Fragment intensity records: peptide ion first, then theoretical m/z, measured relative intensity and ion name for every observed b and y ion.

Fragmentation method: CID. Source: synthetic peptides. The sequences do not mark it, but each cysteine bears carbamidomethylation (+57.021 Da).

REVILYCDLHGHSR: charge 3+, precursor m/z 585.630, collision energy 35
175.119 = 5% y1
193.113 = 1% b3^2
200.109 = 1% y3^2
249.655 = 1% b4^2
262.151 = 9% y2
286.151 = 4% b2
297.149 = 31% y5^2
306.197 = 2% b5^2
353.691 = 38% y6^2
385.219 = 5% b3
387.729 = 4% b6^2
399.210 = 18% y3
411.204 = 6% y7^2
456.231 = 100% y4
467.744 = 3% b7^2
491.220 = 12% y8^2
498.303 = 21% b4
525.258 = 8% b8^2
572.751 = 12% y9^2
581.800 = 1% b9^2
593.290 = 38% y5
611.388 = 43% b5
629.293 = 6% y10^2
650.329 = 26% b10^2
678.840 = 17% b11^2
685.835 = 4% y11^2
706.374 = 11% y6
735.370 = 5% y12^2
747.370 = 14% b12^2
774.451 = 24% b6
790.886 = 10% b13^2
799.891 = 11% y13^2
821.401 = 17% y7
934.482 = 4% b7
981.432 = 9% y8
1049.508 = 53% b8
1144.495 = 4% y9
1162.593 = 25% b9
1299.651 = 1% b10
1356.673 = 1% b11
1370.663 = 1% y11

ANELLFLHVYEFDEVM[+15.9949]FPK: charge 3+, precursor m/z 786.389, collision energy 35
244.166 = 10% y2
315.130 = 10% b3
391.234 = 23% y3
428.214 = 8% b4
441.207 = 6% y7^2
469.758 = 4% b8^2
514.742 = 17% y8^2
519.293 = 5% b9^2
538.269 = 46% y4
541.298 = 15% b5
579.263 = 8% y9^2
600.824 = 18% b10^2
637.338 = 56% y5
660.794 = 15% y10^2
665.346 = 44% b11^2
688.366 = 11% b6
710.329 = 12% y11^2
738.880 = 52% b12^2
766.380 = 62% y6
778.858 = 19% y12^2
796.393 = 11% b13^2
801.451 = 7% b7
835.400 = 50% y13^2
860.914 = 71% b14^2
881.407 = 59% y7
908.934 = 100% y14^2
910.449 = 44% b15^2
938.509 = 8% b8
983.966 = 73% b16^2
1028.476 = 41% y8
1037.578 = 19% b9
1106.027 = 4% b18^2
1143.561 = 1% y18^2
1157.518 = 23% y9
1200.641 = 20% b10
1320.582 = 5% y10
1329.684 = 26% b11
1476.752 = 4% b12
1591.779 = 1% b13
1720.822 = 1% b14

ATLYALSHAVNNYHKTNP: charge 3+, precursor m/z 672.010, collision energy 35
230.114 = 1% y2
230.132 = 1% y4^2
286.176 = 3% b3
298.661 = 1% y5^2
331.161 = 2% y3
380.193 = 3% y6^2
429.229 = 4% b8^2
437.214 = 2% y7^2
449.239 = 4% b4
459.256 = 6% y4
464.748 = 2% b9^2
494.236 = 9% y8^2
514.282 = 4% b10^2
520.277 = 6% b5
543.770 = 4% y9^2
571.304 = 6% b11^2
596.315 = 23% y5
628.325 = 31% b12^2
647.818 = 11% y11^2
691.334 = 29% y12^2
709.857 = 6% b13^2
720.393 = 2% b7
747.876 = 39% y13^2
759.378 = 6% y6
778.386 = 11% b14^2
783.395 = 73% y14^2
842.434 = 17% b15^2
857.452 = 14% b8
864.926 = 100% y15^2
873.421 = 7% y7
892.958 = 9% b16^2
921.468 = 44% y16^2
928.489 = 12% b9
949.979 = 100% b17^2
971.992 = 2% y17^2
987.464 = 8% y8
1027.557 = 8% b10
1086.533 = 1% y9
1141.600 = 2% b11
1157.570 = 1% y10
1255.643 = 2% b12
1418.706 = 1% b13

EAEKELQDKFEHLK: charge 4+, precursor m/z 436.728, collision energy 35
147.113 = 3% y1
199.132 = 5% y3^2
201.087 = 30% b2
225.127 = 1% y5^3
260.197 = 4% y2
267.825 = 10% y6^3
306.168 = 1% y7^3
330.130 = 1% b3
337.187 = 7% y5^2
348.854 = 6% y8^3
386.549 = 57% y9^3
397.256 = 8% y3
401.235 = 10% y6^2
406.872 = 1% b10^3
414.709 = 2% b7^2
449.886 = 8% b11^3
458.748 = 69% y7^2
472.222 = 48% b8^2
472.261 = 48% y11^3
495.572 = 2% b12^3
515.275 = 34% y12^3
522.777 = 100% y8^2
526.298 = 3% y4
533.267 = 15% b13^3
536.269 = 1% b9^2
538.954 = 3% y13^3
579.319 = 10% y9^2
587.267 = 1% b5
643.841 = 2% y10^2
673.367 = 8% y5
674.325 = 4% b11^2
700.351 = 2% b6
772.409 = 1% y12^2
801.462 = 1% y6
828.410 = 1% b7
916.489 = 1% y7